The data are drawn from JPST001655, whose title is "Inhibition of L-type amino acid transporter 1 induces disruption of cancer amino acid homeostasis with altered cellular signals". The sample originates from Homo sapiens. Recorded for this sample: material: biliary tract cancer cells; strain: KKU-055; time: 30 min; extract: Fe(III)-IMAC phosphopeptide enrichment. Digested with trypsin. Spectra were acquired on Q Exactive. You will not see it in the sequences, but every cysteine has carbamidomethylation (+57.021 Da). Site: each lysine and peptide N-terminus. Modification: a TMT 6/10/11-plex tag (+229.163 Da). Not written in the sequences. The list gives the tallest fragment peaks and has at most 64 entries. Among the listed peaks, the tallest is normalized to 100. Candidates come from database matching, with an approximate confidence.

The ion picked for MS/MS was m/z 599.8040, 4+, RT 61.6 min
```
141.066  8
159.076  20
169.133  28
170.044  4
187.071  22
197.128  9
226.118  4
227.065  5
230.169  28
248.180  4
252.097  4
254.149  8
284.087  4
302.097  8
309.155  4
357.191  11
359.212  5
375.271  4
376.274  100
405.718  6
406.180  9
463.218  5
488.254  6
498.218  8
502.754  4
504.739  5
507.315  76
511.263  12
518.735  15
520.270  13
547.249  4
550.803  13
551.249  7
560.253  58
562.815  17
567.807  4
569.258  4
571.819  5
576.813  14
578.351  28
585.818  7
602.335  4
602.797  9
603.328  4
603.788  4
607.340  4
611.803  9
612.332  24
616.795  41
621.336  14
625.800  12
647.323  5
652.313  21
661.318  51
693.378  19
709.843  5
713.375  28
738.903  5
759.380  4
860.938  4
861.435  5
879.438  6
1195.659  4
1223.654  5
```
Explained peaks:
159.08 → int(GE-CO)
169.13 → int(PV-CO)
187.07 → int(GE)
197.13 → int(PV)
226.12 → int(PQ)
230.17 → tag ion
254.15 → int(PVG)
284.09 → int(GED-H2O)
302.10 → int(GED)
357.19 → b4-H3PO4++
359.21 → b1
376.27 → y1
405.72 → b5-H3PO4++
406.18 → b4++
488.25 → b2
498.22 → int(PVGED)
507.32 → y2
518.74 → b6++
520.27 → b7-H3PO4++
560.25 → b7-H2O++
569.26 → b7++
576.81 → b8-H3PO4++
578.35 → y3
612.33 → b9-H3PO4++
616.80 → b8-H2O++
621.34 → y10-H2O++
625.80 → b8++
652.31 → b9-H2O++
661.32 → b9++
693.38 → y4
709.84 → b10++
713.38 → b4-H3PO4
738.90 → b12-H3PO4++
759.38 → b11++
860.94 → b14-H3PO4++
861.44 → y6-H2O
879.44 → y6
1223.65 → b9-H3PO4
Assignment: EERS[Phospho]PQTLAPVGEDAMK
Reliability: confident
Molecular formula: C93[13C]8H169N24[15N]2O36PS
Calculated mass: 2395.1860 Da
Bonds covered: 13 of 16
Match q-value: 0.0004
Source protein: Symplekin (SYMPK, Q92797)
Position in protein: 1240-1256
Residues whose order the peaks leave open: R3-S4, P5-Q6, G12-E13